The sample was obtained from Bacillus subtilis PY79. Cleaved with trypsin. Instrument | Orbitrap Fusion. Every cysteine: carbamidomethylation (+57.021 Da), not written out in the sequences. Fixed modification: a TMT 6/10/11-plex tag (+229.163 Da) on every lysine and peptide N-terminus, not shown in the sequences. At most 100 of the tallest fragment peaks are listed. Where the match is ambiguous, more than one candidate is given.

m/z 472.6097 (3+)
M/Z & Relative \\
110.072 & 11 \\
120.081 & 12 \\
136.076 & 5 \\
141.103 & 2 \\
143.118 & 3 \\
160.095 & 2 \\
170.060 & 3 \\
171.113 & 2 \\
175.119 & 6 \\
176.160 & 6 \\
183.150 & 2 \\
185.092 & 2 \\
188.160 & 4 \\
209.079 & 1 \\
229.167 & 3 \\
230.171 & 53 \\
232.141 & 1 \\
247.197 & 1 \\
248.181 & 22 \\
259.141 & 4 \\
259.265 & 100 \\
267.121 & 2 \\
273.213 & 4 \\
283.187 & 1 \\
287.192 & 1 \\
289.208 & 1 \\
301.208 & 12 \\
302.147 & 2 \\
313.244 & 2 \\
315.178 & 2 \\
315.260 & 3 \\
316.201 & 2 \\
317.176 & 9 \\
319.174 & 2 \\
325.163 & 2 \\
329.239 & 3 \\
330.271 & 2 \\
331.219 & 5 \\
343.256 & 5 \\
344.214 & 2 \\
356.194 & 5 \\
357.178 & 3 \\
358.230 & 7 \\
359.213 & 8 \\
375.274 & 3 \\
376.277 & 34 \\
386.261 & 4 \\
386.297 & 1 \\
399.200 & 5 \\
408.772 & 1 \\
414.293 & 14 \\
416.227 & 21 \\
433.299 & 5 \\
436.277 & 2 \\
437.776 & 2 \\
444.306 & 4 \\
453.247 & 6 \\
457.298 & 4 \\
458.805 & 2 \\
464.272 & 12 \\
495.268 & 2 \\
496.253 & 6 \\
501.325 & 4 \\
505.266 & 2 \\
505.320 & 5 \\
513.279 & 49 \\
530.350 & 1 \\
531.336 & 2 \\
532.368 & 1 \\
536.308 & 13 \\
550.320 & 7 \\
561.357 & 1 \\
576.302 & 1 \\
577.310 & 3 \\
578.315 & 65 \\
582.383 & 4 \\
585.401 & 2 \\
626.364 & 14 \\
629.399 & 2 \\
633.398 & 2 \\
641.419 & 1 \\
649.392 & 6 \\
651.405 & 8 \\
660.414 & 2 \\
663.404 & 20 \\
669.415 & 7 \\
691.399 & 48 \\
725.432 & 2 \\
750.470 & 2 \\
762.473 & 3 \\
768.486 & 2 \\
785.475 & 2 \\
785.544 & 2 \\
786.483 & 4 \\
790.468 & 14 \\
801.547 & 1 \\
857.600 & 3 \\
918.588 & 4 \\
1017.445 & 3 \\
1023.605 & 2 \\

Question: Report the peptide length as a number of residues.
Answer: Residue count: 11.

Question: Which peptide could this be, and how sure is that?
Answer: AYNLVIPPSGR
Estimated confidence: confident

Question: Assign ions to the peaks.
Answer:
m/z 578.315: b3
m/z 230.171: intact tag
m/z 513.279: y5
m/z 691.399: b4
m/z 416.227: y4
m/z 663.404: a4
m/z 626.364: y6
m/z 790.468: b5
m/z 464.272: b2
m/z 301.208: b1
m/z 550.320: a3
m/z 175.119: y1
m/z 496.253: y5-NH3
m/z 399.200: y4-NH3
m/z 136.076: Y immonium
m/z 273.213: a1
m/z 762.473: a5
m/z 319.174: y3
m/z 725.432: y7
m/z 495.268: y5-H2O
m/z 436.277: a2
m/z 302.147: y3-NH3
m/z 232.141: y2

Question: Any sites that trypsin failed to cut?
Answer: Missed sites: 0.